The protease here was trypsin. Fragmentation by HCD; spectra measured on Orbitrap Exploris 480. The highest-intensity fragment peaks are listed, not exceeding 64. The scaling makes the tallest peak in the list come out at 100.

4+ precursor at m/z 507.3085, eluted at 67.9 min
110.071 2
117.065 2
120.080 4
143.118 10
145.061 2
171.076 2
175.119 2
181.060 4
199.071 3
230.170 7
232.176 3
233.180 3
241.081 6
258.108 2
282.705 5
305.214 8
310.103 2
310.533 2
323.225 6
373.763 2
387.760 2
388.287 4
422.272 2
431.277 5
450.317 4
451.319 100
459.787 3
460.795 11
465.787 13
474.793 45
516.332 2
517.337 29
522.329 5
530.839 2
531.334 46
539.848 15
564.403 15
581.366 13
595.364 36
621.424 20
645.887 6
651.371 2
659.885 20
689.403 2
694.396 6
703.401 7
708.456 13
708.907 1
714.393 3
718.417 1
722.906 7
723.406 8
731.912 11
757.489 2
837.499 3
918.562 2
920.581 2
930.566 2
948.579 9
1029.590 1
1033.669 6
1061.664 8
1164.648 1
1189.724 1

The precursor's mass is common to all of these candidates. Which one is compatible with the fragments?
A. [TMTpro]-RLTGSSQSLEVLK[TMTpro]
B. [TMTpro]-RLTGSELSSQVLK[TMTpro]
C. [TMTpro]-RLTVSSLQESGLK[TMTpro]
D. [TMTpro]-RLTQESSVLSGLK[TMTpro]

Choice C, [TMTpro]-RLTVSSLQESGLK[TMTpro]. Ion types: b and y; matched: 4 for A, 5 for B, 17 for C and 8 for D.

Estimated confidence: confident
Ions assigned:
SG-CO internal	117.065
SG internal	145.061
QE internal	258.108
y(2)++	282.705
cleaved tag	305.214
b(4)++	387.760
b(5)-H2O++	422.272
b(5)++	431.277
y(1)	451.319
b(6)-H2O++	465.787
b(6)++	474.793
b(7)-H2O++	522.329
b(7)++	531.334
y(2)	564.403
b(8)++	595.364
y(3)	621.424
b(9)-NH3++	651.371
b(9)++	659.885
b(10)-H2O++	694.396
b(10)++	703.401
y(4)	708.456
b(11)-H2O++	722.906
b(11)-H2O++ isotope	723.406
b(11)++	731.912
b(4)-NH3	757.489
y(5)	837.499
a(6)	920.581
b(6)-H2O	930.566
b(6)	948.579
a(7)	1033.669
b(7)	1061.664
b(8)	1189.724